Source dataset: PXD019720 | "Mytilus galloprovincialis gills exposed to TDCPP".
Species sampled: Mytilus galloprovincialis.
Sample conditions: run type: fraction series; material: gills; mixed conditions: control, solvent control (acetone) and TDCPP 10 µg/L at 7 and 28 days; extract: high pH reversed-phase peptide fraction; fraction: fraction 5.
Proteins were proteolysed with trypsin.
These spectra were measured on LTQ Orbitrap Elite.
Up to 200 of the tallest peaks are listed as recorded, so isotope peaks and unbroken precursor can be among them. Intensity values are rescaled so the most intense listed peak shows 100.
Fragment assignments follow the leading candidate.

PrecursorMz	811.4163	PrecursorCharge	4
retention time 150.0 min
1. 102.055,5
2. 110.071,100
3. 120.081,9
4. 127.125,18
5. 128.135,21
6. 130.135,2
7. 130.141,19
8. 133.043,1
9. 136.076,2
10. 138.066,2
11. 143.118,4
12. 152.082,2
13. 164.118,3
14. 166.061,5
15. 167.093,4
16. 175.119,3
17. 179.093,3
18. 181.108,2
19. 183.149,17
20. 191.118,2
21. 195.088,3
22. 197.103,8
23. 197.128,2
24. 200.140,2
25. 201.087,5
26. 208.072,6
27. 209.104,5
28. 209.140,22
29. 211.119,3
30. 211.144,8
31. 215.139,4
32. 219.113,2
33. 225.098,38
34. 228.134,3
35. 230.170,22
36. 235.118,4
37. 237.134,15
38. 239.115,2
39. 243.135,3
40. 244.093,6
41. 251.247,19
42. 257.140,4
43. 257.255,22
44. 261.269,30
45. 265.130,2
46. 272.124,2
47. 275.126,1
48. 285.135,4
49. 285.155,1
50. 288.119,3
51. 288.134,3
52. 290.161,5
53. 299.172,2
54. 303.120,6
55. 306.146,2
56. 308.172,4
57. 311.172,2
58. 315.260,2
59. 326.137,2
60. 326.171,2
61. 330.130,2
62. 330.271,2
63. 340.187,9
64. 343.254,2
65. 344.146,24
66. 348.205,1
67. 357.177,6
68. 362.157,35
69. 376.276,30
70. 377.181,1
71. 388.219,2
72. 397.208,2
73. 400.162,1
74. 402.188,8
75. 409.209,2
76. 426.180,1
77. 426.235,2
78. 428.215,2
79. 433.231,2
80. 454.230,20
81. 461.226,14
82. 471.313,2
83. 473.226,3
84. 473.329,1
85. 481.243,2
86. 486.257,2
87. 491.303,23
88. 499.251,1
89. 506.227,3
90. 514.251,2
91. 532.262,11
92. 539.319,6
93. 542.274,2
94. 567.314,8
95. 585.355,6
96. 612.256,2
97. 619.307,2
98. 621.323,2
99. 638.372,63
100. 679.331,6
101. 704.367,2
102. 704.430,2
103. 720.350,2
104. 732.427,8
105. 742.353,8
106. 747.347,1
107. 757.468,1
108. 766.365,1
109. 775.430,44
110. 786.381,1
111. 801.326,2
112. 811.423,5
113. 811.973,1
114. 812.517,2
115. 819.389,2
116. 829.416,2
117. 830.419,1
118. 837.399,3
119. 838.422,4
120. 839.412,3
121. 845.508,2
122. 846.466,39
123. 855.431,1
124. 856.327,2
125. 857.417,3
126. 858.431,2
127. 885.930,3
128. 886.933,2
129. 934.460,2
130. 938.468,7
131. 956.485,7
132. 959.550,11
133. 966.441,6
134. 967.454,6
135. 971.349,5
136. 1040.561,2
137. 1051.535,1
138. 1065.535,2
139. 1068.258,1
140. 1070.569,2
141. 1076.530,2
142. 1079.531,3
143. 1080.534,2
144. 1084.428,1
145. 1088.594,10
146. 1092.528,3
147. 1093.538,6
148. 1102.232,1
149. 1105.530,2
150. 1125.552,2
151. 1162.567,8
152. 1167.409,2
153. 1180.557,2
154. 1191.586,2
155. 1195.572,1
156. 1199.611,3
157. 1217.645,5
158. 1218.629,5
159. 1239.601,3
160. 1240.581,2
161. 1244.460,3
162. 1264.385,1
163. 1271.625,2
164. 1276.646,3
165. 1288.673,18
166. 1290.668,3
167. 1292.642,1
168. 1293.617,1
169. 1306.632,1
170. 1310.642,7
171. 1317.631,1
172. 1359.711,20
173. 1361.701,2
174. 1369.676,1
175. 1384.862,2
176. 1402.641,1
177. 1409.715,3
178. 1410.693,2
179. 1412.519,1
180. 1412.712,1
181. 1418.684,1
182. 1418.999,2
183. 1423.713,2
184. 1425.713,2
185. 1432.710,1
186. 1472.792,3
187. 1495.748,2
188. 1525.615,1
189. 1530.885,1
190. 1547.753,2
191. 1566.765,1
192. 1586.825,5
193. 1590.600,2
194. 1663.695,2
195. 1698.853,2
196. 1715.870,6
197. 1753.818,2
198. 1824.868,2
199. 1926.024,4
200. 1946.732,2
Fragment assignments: y1 (376.28); y2 (491.30); y3 (638.37); y4 (775.43); y4++ (388.22); y5 (846.47); y6 (959.55); y7 (1088.59); y8 (1217.65); y9 (1288.67); y10 (1359.71); y11 (1472.79); y12 (1586.83); y13 (1715.87); y15 (1926.02); b2 (225.10); b3 (362.16); b4 (461.23); b5 (532.26); b6 (679.33); b7 (766.37); b8 (837.40); b9 (966.44); b10 (1079.53); b12 (1317.63); b16++ (885.93); y13-NH3 (1698.85); b3-H2O (344.15); b5-H2O (514.25); b8-H2O (819.39); b11-H2O (1162.57); b16-NH3 (1753.82); a2 (197.10); a4 (433.23); a10 (1051.54); AH-CO internal (181.11); PI-CO internal (183.15); AF-CO internal (191.12); LT-H2O internal (197.13); NI-CO internal (200.14); AE internal (201.09); AH internal (209.10); HV-CO internal (209.14); TH-CO internal (211.12); PI internal (211.14); LT internal (215.14); AF internal (219.11); NI internal (228.13); HP internal (235.12); HV internal (237.13); TH internal (239.12); EL internal (243.14); EN internal (244.09); HF-CO internal (257.14); AAE internal (272.12); HH internal (275.13); HF internal (285.14); SAE internal (288.12); AFS-H2O internal (288.13); NIA internal (299.17); AFS internal (306.15); HVA internal (308.17); AEE internal (330.13); PIE internal (340.19); HPI internal (348.21); IEN internal (357.18); AFSA internal (377.18); HFD internal (400.16); ENIA internal (428.22); PIEN internal (454.23); ELTH internal (481.24); PIENI internal (567.31); E immonium (102.06); H immonium (110.07); F immonium (120.08); intact tag (230.17); tag reporter (127.13); tag reporter (128.14); tag reporter (130.14); tag reporter (130.14); b10 isotope (1080.53)
Likeliest peptide: SHHVAFSAELTHPIENIAAEEIAHFDK[TMT6plex] [0.99]
Chemical formula: C143[13C]4H221N38[15N]O44
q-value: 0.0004
Precursor neutral mass: 3241.636 Da
Residues whose order the peaks leave open: S1-H2, T11-H12, P13-I14